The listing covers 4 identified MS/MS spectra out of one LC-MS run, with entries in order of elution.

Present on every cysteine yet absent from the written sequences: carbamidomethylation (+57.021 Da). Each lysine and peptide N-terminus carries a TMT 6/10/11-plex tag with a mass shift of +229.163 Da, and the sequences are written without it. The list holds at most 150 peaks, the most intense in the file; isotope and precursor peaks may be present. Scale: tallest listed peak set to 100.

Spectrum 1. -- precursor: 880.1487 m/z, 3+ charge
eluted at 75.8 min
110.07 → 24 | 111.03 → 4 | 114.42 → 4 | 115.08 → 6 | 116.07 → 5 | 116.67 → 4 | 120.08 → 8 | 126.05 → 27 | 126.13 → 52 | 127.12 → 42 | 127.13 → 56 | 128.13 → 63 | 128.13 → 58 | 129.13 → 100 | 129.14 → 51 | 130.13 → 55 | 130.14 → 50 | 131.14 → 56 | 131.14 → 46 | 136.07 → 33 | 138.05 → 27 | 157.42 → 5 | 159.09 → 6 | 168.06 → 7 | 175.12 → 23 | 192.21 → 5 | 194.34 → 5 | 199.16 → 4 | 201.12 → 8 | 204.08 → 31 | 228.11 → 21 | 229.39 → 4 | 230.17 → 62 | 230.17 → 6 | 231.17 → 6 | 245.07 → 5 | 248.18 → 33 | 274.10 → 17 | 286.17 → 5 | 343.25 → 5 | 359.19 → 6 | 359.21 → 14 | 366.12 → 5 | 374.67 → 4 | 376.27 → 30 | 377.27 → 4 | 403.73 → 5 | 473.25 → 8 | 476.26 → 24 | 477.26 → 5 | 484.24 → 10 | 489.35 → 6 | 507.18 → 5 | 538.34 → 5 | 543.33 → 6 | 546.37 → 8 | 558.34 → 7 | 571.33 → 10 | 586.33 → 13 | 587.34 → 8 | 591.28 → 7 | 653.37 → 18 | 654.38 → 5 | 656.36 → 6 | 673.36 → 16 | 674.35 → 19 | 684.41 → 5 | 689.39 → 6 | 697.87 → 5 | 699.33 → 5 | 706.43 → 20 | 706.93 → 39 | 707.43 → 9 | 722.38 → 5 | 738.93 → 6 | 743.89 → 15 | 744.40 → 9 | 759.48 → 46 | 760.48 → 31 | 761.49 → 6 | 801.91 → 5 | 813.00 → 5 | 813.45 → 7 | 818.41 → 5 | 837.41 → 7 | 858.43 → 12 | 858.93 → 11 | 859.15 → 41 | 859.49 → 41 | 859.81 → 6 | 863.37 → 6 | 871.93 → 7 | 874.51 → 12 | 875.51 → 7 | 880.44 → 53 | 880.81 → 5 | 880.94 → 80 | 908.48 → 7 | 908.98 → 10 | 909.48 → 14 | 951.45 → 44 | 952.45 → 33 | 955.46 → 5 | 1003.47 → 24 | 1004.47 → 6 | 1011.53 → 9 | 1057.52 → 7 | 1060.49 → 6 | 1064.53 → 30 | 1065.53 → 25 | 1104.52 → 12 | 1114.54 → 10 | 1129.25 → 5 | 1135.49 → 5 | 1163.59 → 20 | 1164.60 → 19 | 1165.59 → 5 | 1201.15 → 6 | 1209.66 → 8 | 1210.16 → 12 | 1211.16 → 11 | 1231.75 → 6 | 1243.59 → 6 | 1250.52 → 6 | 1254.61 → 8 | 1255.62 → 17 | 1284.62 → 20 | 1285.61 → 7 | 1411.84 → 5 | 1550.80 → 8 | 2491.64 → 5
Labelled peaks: tag reporter 126.13 | tag reporter 127.12 | tag reporter 127.13 | tag reporter 128.13 | tag reporter 128.13 | tag reporter 129.13 | tag reporter 129.14 | tag reporter 130.13 | tag reporter 130.14 | tag reporter 131.14 | tag reporter 131.14 | immonium Y 136.07 | cleaved tag 230.17 | cleaved tag isotope 231.17 | b1+ 359.21 | int. SYD 366.12 | y1+ 376.27 | y1+ isotope 377.27 | b2+ 473.25 | y2+ 489.35 | y3+ 546.37 | a3+ 558.34 | b3+ 586.33 | b3+ isotope 587.34 | b4+ 673.36 | y6+ 759.48 | y6+ isotope 760.48 | y6+ 2nd isotope 761.49 | b5-H2O+ 818.41 | y7+ 874.51 | y7+ isotope 875.51 | b6+ 951.45 | b6+ isotope 952.45 | b7+ 1064.53 | b7+ isotope 1065.53 | b8+ 1163.59 | b8+ isotope 1164.60 | y8+ 1231.75 | y10-CH4SO+ 1411.84
Match: ENLSYDLVPM(ox)KN(deam)GGVGIK
Confidence in the match: probable
Also possible: none

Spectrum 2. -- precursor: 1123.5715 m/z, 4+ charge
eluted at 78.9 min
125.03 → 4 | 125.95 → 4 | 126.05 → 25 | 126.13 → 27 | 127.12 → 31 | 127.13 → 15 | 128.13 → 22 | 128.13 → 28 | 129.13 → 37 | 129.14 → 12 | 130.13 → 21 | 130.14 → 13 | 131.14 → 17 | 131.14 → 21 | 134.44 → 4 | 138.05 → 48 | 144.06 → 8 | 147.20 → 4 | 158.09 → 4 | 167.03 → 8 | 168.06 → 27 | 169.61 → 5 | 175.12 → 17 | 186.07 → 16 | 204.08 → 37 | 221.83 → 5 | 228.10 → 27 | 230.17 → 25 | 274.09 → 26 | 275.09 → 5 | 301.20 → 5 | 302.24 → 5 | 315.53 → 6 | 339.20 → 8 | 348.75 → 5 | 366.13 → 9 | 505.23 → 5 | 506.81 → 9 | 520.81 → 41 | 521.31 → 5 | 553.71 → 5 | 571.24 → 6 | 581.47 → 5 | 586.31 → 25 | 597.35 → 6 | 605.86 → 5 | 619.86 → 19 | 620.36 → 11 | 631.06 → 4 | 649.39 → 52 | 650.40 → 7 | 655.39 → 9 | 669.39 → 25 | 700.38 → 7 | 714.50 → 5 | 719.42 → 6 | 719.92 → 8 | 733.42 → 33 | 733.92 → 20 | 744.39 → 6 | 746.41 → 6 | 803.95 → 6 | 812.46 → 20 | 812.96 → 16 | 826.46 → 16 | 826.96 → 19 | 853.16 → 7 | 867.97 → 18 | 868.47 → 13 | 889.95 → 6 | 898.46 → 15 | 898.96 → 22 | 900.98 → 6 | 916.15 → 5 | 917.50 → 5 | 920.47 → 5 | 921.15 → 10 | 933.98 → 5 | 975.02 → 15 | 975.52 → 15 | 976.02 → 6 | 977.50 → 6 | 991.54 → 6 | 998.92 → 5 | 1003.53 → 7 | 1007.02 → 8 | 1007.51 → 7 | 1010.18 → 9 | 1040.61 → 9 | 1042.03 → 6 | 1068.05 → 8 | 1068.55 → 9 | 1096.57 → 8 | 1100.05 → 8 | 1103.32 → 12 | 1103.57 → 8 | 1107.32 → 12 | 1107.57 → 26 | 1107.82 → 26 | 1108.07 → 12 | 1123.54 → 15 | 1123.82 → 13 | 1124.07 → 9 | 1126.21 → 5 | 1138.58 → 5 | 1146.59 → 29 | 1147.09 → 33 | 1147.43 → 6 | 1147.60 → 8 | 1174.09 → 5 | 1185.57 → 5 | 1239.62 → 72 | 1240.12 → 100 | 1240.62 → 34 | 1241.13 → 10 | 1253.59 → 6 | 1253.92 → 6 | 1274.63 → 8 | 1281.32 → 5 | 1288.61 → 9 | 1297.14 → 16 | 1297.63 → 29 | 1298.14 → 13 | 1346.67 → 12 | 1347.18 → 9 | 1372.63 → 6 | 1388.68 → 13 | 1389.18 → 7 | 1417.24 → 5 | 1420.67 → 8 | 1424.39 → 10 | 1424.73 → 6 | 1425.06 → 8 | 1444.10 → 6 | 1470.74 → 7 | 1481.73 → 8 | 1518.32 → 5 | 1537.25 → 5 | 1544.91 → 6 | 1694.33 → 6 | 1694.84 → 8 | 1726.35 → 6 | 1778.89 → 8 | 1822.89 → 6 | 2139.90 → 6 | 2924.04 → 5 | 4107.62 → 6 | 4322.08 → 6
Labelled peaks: tag reporter 126.13 | tag reporter 127.12 | tag reporter 127.13 | tag reporter 128.13 | tag reporter 128.13 | tag reporter 129.13 | tag reporter 129.14 | tag reporter 130.13 | tag reporter 130.14 | tag reporter 131.14 | tag reporter 131.14 | y1-NH3+ 158.09 | y1+ 175.12 | cleaved tag 230.17 | b1+ 301.20 | int. PLQ 339.20 | b6++ 520.81 | b6++ isotope 521.31 | b4+ 586.31 | b8++ 619.86 | b8++ isotope 620.36 | y5+ 649.39 | y5+ isotope 650.40 | b9++ 669.39 | b10++ 733.42 | b10++ isotope 733.92 | y13++ 744.39 | y6-H2O+ 746.41 | b11++ 826.46 | b11++ isotope 826.96 | y16-NH3++ 889.95 | y16++ 898.46 | y16++ isotope 898.96 | y17++ 933.98 | y18++ 977.50 | y9+ 991.54 | b14++ 1007.02 | b6+ 1040.61 | b16++ 1100.05 | parent-CH4SO++++ 1107.32 | parent-CH4SO++++ isotope 1107.57 | parent-CH4SO++++ 2nd isotope 1107.82 | parent-CH4SO++++ 3rd isotope 1108.07 | y21++ 1146.59 | y21++ isotope 1147.09 | y21++ 2nd isotope 1147.60 | y23++ 1239.62 | y23++ isotope 1240.12 | y23++ 2nd isotope 1240.62 | y23++ 3rd isotope 1241.13 | y24-NH3++ 1288.61 | y24++ 1297.14 | y24++ isotope 1297.63 | y24++ 2nd isotope 1298.14 | y25++ 1346.67 | y25++ isotope 1347.18 | y13-NH3+ 1470.74 | y16-NH3+ 1778.89
Match: ANGNPKPTVQWM(ox)VN(deam)GEPLQSAPPNPNREVAGDTIIFR at M+1
Confidence in the match: probable
Also possible: none

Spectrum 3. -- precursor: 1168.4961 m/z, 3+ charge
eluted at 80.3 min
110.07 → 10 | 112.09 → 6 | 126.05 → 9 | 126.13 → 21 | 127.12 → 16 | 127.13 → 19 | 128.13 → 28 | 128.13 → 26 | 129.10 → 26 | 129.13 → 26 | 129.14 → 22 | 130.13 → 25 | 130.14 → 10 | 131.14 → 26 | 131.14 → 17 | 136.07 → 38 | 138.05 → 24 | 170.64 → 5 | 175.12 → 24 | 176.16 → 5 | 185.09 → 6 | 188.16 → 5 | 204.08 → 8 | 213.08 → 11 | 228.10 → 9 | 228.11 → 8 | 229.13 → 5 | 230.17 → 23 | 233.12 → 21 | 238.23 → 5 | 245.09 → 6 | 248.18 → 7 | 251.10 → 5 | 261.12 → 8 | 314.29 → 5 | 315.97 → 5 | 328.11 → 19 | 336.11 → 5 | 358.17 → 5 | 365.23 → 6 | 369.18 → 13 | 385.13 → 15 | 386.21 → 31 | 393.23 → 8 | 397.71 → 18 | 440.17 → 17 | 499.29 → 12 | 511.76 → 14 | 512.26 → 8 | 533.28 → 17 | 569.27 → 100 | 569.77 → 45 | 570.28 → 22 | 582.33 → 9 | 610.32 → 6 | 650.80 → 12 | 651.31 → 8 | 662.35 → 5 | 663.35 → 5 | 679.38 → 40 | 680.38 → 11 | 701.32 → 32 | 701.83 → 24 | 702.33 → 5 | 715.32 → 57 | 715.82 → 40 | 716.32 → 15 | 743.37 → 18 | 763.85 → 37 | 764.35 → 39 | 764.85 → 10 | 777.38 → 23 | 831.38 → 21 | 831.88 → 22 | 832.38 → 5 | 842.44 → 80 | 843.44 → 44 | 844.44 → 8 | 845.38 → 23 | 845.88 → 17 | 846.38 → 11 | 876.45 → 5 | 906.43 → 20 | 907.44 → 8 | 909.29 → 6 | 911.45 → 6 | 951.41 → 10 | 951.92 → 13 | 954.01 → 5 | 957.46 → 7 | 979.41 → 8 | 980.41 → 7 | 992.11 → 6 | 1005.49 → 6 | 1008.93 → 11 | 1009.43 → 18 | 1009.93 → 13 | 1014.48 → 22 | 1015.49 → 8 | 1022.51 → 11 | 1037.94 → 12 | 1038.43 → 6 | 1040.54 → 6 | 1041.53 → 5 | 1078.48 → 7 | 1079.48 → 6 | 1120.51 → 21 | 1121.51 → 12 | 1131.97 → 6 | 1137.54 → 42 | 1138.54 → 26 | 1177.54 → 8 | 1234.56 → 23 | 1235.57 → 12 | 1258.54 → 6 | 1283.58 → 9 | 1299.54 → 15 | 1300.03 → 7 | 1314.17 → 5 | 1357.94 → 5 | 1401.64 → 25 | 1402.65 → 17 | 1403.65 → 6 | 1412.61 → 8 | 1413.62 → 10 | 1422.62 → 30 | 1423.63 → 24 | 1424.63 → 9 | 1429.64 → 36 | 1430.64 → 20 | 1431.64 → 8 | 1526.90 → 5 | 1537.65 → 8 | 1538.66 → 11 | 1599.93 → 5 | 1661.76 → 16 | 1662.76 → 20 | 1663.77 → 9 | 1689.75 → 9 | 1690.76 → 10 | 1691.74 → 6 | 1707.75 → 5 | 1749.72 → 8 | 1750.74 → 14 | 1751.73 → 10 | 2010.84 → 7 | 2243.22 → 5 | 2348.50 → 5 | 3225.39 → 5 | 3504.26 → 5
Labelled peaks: immonium R-NH3 112.09 | tag reporter 126.13 | tag reporter 127.12 | tag reporter 127.13 | tag reporter 128.13 | tag reporter 128.13 | tag reporter 129.13 | tag reporter 129.14 | tag reporter 130.13 | tag reporter 130.14 | tag reporter 131.14 | tag reporter 131.14 | immonium Y 136.07 | y1+ 175.12 | int. PD-CO 185.09 | int. PD 213.08 | cleaved tag 230.17 | int. PY-CO 233.12 | int. PM(ox) 245.09 | int. PY 261.12 | int. PDD 328.11 | int. YGD 336.11 | int. PYP 358.17 | a1+ 365.23 | y3-NH3+ 369.18 | int. PDDG 385.13 | y3+ 386.21 | b1+ 393.23 | b4++ 397.71 | y4+ 499.29 | b6++ 511.76 | b6++ isotope 512.26 | b7++ 569.27 | b7++ isotope 569.77 | b7++ 2nd isotope 570.28 | y5-CH4SO+ 582.33 | a3+ 610.32 | b8++ 650.80 | b8++ isotope 651.31 | y6-CH4SO+ 679.38 | y6-CH4SO+ isotope 680.38 | b9++ 715.32 | b9++ isotope 715.82 | b9++ 2nd isotope 716.32 | y6+ 743.37 | b10++ 763.85 | b10++ isotope 764.35 | b10++ 2nd isotope 764.85 | b4-NH3+ 777.38 | y7-CH4SO+ 842.44 | y7-CH4SO+ isotope 843.44 | y7-CH4SO+ 2nd isotope 844.44 | b11++ 845.38 | b11++ isotope 845.88 | b11++ 2nd isotope 846.38 | b5-NH3+ 876.45 | y7+ 906.43 | y7+ isotope 907.44 | b13++ 951.41 | b13++ isotope 951.92 | y8-CH4SO+ 957.46 | b6-NH3+ 1005.49 | b14++ 1008.93 | b14++ isotope 1009.43 | b14++ 2nd isotope 1009.93 | y9-CH4SO+ 1014.48 | y9-CH4SO+ isotope 1015.49 | b6+ 1022.51 | y9+ 1078.48 | y9+ isotope 1079.48 | b7-NH3+ 1120.51 | b7-NH3+ isotope 1121.51 | b7+ 1137.54 | b7+ isotope 1138.54 | y10-CH4SO+ 1177.54 | y11-CH4SO+ 1234.56 | y11-CH4SO+ isotope 1235.57 | b8-NH3+ 1283.58 | a9+ 1401.64 | a9+ isotope 1402.65 | a9+ 2nd isotope 1403.65 | b9-NH3+ 1412.61 | b9-NH3+ isotope 1413.62 | y13-CH4SO+ 1422.62 | y13-CH4SO+ isotope 1423.63 | y13-CH4SO+ 2nd isotope 1424.63 | b9+ 1429.64 | b9+ isotope 1430.64 | b9+ 2nd isotope 1431.64 | y14-CH4SO+ 1537.65 | y14-CH4SO+ isotope 1538.66 | a11+ 1661.76 | a11+ isotope 1662.76 | a11+ 2nd isotope 1663.77 | b11+ 1689.75 | b11+ isotope 1690.76 | y16-CH4SO+ 1749.72 | y16-CH4SO+ isotope 1750.74 | parent++ 1751.73
Match: YNMRVEDYEPYPDDGMGYGDYPM(ox)LPNR at M+1
Confidence in the match: probable
Also possible: none

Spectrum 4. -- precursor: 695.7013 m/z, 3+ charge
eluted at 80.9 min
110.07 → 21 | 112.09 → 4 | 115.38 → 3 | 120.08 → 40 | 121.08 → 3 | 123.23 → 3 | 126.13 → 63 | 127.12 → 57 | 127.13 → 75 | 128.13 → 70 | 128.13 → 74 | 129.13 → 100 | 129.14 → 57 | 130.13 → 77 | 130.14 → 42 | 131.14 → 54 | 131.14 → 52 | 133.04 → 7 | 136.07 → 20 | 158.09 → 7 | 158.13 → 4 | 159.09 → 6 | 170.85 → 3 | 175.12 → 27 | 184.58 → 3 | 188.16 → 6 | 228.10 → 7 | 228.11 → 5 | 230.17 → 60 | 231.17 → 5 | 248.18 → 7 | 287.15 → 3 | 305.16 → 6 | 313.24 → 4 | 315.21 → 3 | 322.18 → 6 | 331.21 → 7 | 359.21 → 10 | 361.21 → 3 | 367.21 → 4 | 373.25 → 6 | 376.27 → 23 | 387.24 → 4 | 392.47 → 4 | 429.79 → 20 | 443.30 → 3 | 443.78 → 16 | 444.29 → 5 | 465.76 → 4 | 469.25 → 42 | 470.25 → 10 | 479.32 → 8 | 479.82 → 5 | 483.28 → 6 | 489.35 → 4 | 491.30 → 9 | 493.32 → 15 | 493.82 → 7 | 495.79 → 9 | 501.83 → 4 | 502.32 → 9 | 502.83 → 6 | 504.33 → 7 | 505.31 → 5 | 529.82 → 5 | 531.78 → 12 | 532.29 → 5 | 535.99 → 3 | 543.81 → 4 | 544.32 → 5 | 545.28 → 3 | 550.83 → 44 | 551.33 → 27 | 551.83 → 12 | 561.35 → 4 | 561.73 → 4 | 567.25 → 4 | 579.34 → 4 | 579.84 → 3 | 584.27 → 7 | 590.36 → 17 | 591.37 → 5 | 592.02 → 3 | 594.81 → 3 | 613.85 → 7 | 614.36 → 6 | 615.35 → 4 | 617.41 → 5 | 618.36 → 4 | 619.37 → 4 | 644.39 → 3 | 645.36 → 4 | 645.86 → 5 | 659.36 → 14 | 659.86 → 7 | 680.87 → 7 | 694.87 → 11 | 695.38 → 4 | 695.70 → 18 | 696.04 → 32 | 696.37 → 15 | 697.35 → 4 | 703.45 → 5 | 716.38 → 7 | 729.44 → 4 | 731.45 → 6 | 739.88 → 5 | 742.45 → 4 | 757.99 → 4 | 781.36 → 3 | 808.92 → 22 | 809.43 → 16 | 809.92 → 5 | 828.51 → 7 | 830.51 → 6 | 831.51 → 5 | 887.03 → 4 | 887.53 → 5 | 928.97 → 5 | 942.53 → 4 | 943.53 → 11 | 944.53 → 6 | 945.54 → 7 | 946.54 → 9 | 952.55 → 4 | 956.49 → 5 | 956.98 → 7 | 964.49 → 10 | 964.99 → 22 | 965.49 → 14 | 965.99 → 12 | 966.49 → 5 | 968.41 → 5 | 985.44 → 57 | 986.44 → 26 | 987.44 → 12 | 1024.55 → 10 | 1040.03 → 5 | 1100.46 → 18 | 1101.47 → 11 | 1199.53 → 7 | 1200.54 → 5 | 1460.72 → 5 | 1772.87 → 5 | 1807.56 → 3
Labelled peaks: immonium R-NH3 112.09 | immonium F 120.08 | immonium F isotope 121.08 | tag reporter 126.13 | tag reporter 127.12 | tag reporter 127.13 | tag reporter 128.13 | tag reporter 128.13 | tag reporter 129.13 | tag reporter 129.14 | tag reporter 130.13 | tag reporter 130.14 | tag reporter 131.14 | tag reporter 131.14 | immonium C(cam) 133.04 | y1-NH3+ 158.09 | y1+ 175.12 | cleaved tag 230.17 | cleaved tag isotope 231.17 | y2-NH3+ 305.16 | y2+ 322.18 | a1+ 331.21 | b1+ 359.21 | b3++ 387.24 | b4++ 443.78 | b4++ isotope 444.29 | y3+ 469.25 | y3+ isotope 470.25 | b5++ 493.32 | b5++ isotope 493.82 | b6++ 550.83 | b6++ isotope 551.33 | b6++ 2nd isotope 551.83 | y4-NH3+ 567.25 | b7++ 579.34 | b7++ isotope 579.84 | y4+ 584.27 | b8++ 659.36 | b8++ isotope 659.86 | parent+++ 695.70 | parent+++ isotope 696.04 | parent+++ 2nd isotope 696.37 | y5+ 697.35 | b11++ 808.92 | b11++ isotope 809.43 | b11++ 2nd isotope 809.92 | y8-NH3+ 968.41 | y8+ 985.44 | y8+ isotope 986.44 | y8+ 2nd isotope 987.44 | y9+ 1100.46 | y9+ isotope 1101.47 | y10+ 1199.53 | y10+ isotope 1200.54
Match: EGKLVN(deam)GCALN(deam)FFR
Confidence in the match: confident
Also possible: none

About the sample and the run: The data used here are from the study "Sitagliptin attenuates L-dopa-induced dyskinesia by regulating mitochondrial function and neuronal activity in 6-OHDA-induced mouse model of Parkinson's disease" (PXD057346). Organism of origin: Mus musculus. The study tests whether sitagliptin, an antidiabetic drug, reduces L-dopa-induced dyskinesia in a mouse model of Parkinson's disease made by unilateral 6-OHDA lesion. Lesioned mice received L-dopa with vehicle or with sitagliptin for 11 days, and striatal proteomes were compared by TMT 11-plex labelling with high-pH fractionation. Experimental condition: run type: fraction series; material: striatum; mixed conditions: vehicle + L-dopa and sitagliptin + L-dopa; fraction: fraction 07. The proteins were cleaved with trypsin. Instrument: Orbitrap Exploris 240, HCD.